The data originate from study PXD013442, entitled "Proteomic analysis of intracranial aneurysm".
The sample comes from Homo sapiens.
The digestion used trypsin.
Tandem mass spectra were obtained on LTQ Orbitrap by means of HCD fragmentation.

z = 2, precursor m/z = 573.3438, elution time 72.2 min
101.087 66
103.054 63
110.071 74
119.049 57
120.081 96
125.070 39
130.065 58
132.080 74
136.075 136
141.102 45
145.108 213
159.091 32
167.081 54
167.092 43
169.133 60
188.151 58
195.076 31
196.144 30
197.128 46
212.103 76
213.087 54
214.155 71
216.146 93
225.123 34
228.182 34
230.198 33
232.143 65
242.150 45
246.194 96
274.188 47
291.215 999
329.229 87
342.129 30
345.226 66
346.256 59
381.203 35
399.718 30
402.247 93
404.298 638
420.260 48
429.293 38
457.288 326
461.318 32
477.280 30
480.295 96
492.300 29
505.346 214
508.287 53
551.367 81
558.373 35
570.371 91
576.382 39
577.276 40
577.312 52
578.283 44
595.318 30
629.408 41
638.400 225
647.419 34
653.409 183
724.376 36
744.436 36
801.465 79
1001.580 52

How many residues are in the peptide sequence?
It has 7 residues.

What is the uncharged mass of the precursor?
Multiplying (m/z − 1.00728) by 2 gives a neutral mass of 1144.673 Da.

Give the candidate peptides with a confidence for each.
[iTRAQ4plex]-SLYSFIK[iTRAQ4plex]
Probability: 98%
Alternative assignments: none in contention

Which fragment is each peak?
291.215 (y1+), 404.298 (y2+), 551.367 (y3+), 638.400 (y4+), 801.465 (y5+), 232.143 (b1+), 345.226 (b2+), 508.287 (b3+), 595.318 (b4+), 274.188 (y1-NH3+), 577.312 (b4-H2O+), 724.376 (b5-H2O+), 480.295 (a3+), 120.081 (imm F), 136.075 (imm Y), 145.108 (whole tag)

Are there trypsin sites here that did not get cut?
No.

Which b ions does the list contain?
b1, b2, b3 and b4.